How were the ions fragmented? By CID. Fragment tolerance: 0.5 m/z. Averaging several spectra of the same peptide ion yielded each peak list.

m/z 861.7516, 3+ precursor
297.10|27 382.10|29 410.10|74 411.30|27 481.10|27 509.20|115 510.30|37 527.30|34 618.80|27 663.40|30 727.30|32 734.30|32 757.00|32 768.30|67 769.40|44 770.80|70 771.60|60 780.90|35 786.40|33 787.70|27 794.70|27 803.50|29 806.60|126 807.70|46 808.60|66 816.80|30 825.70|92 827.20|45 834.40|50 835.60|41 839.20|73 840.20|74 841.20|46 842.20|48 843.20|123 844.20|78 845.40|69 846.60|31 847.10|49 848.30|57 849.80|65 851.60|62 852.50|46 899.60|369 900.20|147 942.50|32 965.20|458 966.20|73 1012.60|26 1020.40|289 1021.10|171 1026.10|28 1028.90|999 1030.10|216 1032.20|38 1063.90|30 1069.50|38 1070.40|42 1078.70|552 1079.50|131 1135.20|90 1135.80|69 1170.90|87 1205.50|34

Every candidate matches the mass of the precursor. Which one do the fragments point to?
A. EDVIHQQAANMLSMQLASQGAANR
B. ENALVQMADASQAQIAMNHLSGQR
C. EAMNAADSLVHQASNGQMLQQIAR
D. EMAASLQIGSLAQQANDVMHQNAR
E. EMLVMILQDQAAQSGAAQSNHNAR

B, that is, ENALVQMADASQAQIAMNHLSGQR. Matches among the b and y ions: 3 for A, 16 for B, 4 for C, 3 for D and 1 for E.

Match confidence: high
Peaks accounted for:
942.50,y8
663.40,y12++
806.60,y15++
899.60,y17++
965.20,y18++
1028.90,y19++
1078.70,y20++
1135.20,y21++
1170.90,y22++
527.30,b5
786.40,b7
1012.60,b19++
297.10,b3-H2O
509.20,b5-H2O
1020.40,y19-H2O++ or y19-NH3++